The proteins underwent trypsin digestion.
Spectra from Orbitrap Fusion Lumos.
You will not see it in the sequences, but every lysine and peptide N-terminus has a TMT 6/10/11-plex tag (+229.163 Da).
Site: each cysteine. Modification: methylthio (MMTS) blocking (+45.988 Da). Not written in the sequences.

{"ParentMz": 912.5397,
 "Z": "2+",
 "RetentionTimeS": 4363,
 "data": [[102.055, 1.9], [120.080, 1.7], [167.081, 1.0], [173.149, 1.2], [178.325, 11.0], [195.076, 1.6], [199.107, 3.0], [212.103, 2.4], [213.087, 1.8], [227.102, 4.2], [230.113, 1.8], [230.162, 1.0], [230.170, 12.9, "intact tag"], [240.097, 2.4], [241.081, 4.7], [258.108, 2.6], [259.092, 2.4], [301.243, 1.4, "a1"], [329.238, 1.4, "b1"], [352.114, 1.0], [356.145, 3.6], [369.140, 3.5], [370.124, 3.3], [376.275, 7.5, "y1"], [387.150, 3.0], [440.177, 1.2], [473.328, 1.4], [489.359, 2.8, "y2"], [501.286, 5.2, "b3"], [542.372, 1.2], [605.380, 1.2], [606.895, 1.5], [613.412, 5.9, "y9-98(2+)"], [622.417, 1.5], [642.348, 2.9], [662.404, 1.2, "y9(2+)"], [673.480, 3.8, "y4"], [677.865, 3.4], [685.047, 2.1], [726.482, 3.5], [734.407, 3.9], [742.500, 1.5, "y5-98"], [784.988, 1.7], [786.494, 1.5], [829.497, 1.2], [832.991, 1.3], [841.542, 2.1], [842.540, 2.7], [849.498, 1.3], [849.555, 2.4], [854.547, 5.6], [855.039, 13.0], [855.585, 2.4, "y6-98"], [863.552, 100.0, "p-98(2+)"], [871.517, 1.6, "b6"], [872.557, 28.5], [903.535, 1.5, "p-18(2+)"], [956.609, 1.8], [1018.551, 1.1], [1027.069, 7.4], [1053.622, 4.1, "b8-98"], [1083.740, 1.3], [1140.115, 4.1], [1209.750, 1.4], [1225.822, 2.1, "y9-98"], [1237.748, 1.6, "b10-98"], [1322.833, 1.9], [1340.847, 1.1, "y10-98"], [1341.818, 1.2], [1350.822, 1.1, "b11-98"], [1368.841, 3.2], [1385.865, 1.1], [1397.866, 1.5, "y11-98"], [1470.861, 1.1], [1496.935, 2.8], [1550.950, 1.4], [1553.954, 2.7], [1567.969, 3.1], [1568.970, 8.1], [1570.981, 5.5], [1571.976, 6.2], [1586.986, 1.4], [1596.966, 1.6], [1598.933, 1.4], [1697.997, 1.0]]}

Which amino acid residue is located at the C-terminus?
Lysine (K).

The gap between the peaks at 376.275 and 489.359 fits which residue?
Spacing 113.084 -> leucine or isoleucine (L/I), residue mass 113.084.

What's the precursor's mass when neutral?
Using (m/z − 1.00728) × 2, the mass is 1823.065 Da.

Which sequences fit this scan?
* VGDTLRLS[Phospho]AIIK 99%

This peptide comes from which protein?
Titin (Ttn, A2ASS6), residues 19021 to 19032.

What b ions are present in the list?
b1, b3 and b6.

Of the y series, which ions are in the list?
y1, y2, y4 and y9.